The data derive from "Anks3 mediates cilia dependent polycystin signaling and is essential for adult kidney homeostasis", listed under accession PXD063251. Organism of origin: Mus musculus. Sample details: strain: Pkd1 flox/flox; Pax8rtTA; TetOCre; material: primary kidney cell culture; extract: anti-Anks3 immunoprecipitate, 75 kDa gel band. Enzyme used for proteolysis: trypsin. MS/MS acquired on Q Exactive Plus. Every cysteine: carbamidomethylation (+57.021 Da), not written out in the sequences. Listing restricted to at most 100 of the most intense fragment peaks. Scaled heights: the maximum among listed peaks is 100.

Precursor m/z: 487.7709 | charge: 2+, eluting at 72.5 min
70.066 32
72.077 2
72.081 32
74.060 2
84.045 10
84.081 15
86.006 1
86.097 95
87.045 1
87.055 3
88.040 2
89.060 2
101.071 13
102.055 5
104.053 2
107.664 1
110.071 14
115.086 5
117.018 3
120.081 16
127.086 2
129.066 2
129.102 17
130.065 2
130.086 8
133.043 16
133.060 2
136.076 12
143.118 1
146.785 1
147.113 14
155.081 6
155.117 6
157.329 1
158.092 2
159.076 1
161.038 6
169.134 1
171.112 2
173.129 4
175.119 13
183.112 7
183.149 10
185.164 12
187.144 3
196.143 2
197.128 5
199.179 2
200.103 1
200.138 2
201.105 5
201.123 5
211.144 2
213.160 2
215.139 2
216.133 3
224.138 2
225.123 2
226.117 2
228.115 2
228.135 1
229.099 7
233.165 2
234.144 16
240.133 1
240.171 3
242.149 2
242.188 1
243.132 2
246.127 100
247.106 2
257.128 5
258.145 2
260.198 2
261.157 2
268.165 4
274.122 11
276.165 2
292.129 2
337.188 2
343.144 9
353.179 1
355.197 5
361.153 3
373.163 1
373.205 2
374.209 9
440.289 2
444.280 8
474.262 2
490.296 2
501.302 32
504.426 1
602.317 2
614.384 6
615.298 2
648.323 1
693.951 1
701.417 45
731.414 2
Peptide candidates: {"CISIGPISK": "firm, 99%"}
Modifications: only the fixed ones
Molecular formula: C42H75N11O13S
Precursor error: +0.6 ppm
Intensity explained: 64%
Cleavages seen: 6 of 8
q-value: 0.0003
Species: Mus musculus
Annotated peaks: 246.13 a2; 86.10 immonium L/I; 701.42 y7; 70.07 immonium P; 501.30 y5; 129.10 y1-H2O; 234.14 y2; 133.04 a1; 84.08 immonium K-NH3; 147.11 y1; 274.12 b2; 183.15 int(PI-CO); 343.14 b3-H2O; 130.09 y1-NH3; 444.28 y4; 183.11 int(IS-H2O); 155.08 int(GP); 614.38 y6; 355.20 int(SIGP); 201.12 int(IS); 268.17 int(IGP); 173.13 int(IS-CO); 361.15 b3; 216.13 y2-H2O; 258.15 int(SIG); 242.15 y5-H2O²⁺; 211.14 int(PI); 171.11 int(IG); 127.09 int(GP-CO); 240.13 int(SIG-H2O); 143.12 int(IG-CO)